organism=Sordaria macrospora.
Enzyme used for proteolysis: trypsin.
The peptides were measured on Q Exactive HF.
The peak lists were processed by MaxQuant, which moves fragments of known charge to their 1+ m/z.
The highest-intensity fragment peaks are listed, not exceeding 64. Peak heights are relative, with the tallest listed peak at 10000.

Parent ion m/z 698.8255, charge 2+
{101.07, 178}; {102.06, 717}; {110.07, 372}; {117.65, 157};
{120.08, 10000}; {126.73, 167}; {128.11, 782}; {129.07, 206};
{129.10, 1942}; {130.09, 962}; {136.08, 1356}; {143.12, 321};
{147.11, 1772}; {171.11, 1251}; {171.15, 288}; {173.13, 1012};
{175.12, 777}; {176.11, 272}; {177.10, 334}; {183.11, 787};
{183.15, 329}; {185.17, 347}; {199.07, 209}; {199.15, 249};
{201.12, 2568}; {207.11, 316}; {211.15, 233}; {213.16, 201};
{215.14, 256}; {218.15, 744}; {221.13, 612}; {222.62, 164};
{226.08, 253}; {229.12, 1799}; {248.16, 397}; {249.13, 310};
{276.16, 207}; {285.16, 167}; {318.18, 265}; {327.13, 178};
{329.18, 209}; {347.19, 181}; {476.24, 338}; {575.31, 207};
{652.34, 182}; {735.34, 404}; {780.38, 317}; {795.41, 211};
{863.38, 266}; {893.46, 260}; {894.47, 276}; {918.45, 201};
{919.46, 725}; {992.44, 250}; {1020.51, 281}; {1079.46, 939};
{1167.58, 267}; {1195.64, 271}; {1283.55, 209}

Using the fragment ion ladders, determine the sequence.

The uncharged mass of the precursor at m/z 698.8255 (2+) is 1395.636 Da.

Stepping through the y ions from the C-terminus, beginning from water plus a proton (19.018):
y1 147.11: +128.09 = K
y2 218.15: +71.04 = A
y3 347.19: +129.04 = E
y4 476.24: +129.05 = E
y5 575.31: +99.07 = V
y6 735.34: +160.03 = C(+57.02)
y7 863.38: +128.04 = Q
y8 992.44: +129.06 = E
y9 1079.46: +87.02 = S
y11 1283.55: +204.09 = a gap (could be F + G, in either order)
Delta (MH+ - last y): 113.09 = L/I

b ladder, read from the N-terminal end, beginning with a proton (1.007):
b2 171.11: +170.10 = a gap (could be A + V, or G + L/I, in either order)
b3 318.18: +147.07 = F

b 171.11 plus y 1283.55 differs from the neutral mass plus two protons by 57.01 = G

matched_peptide = LGFSEQC[Carbamidomethyl]VEEAK; calculated_mass = 1395.634 Da. The ladders do not distinguish L from I.

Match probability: 99%
Interpreted peaks: y1 147.11, y2 218.15, y3 347.19, y4 476.24, y5 575.31, y6 735.34, y7 863.38, y8 992.44, y9 1079.46, y11 1283.55, b2 171.11, b3 318.18, y1-H2O 129.10, y1-NH3 130.09, y2-NH3 201.12, y3-H2O 329.18, a2 143.12, internal VE 229.12, imm(Q) 101.07, imm(E) 102.06, imm(F) 120.08